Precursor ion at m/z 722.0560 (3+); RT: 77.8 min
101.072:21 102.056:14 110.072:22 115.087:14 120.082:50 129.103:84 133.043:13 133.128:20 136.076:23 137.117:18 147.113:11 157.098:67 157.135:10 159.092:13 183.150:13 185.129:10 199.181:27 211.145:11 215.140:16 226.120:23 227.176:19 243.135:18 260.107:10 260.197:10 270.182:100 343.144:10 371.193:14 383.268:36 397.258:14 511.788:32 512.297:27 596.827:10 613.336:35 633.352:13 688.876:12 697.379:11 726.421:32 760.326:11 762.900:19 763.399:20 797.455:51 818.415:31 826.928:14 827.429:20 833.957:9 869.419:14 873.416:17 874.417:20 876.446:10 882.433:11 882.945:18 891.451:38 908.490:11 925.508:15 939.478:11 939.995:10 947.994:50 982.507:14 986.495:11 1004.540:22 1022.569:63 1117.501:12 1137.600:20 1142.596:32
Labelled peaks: 147.113 [y1 +K]; 260.197 [y2 +L]; 397.258 [y3 +H]; 613.336 [y5 +SE]; 726.421 [y6 +L]; 797.455 [y7 +A]; 925.508 [y8 +Q]; 1022.569 [y9 +P]; 511.788 [y9 2+]; 1137.600 [y10 +D]; 633.352 [y11 2+ +K]; 697.379 [y12 2+ +Q]; 762.900 [y13 2+ +M]; 826.928 [y14 2+ +Q]; 891.451 [y15 2+ +E]; 947.994 [y16 2+ +L]; 1004.540 [y17 2+ +I]; 157.098 [b1 +(carb)-L]; 270.182 [b2 +I]; 383.268 [b3 +L]; 1142.596 [b9]; 908.490 [y8-NH3]; 818.415 [y14-NH3 2+]; 882.945 [y15-NH3 2+]; 939.478 [y16-NH3 2+]; 129.103 [a1]; 157.135 [internal AL-CO]; 185.129 [internal AL]; 199.181 [internal IL-CO]; 215.140 [internal LE-CO]; 226.120 [internal PQ]; 227.176 [internal IL]; 243.135 [internal LE]; 260.107 [internal QM]; 371.193 [internal LEQ]; 101.072 [Imm-Q]; 102.056 [Imm-E]; 110.072 [Imm-H]; 763.399 [y13 2+ isotope]; 827.429 [y14 2+ isotope]
Plausible peptides:
1) (carb)-LILEQMQKDPQALSEHLK | near certain
Elemental formula: C94H158N26O30S | Calculated mass: 2163.1358 Da | Intensity explained: 74% | Residues whose order the peaks leave open: S14-E15

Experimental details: Sample species: Homo sapiens. Conditions of this sample: extract: whole proteome; method: triplex SILAC (light/medium/heavy), basic reversed-phase fractionation, Q Exactive; silac mix: light DMSO, medium lenalidomide 1 uM, heavy lenalidomide 10 uM; fraction: 15. The sample was digested using trypsin. Fragmentation by HCD.